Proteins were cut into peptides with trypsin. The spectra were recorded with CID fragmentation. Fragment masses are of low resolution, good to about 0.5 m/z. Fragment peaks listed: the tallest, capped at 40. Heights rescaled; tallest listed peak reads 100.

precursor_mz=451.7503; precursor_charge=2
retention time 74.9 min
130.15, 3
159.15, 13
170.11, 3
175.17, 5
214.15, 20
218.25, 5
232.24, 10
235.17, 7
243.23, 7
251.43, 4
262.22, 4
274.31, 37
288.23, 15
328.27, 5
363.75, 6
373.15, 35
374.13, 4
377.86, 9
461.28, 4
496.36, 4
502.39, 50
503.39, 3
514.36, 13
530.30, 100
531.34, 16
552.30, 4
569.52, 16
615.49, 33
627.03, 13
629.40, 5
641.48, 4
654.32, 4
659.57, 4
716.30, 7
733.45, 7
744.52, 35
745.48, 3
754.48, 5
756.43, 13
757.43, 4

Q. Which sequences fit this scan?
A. SAELLDVR - very high, 99%

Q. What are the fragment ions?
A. y4 502.39, y2 274.31, y6 744.52, y6++ 373.15, y5 615.49, b3 288.23, b2 159.15, b5 514.36, y1 175.17, b6 629.40, b5-H2O 496.36, y6 13C 745.48, y4 13C 503.39

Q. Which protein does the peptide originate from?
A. Aspartokinase (B9G79_17620, A0A1Z3NCS1, Bdellovibrio bacteriovorus), residues 146 to 153.

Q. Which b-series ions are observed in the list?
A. b2, b3, b5 and b6.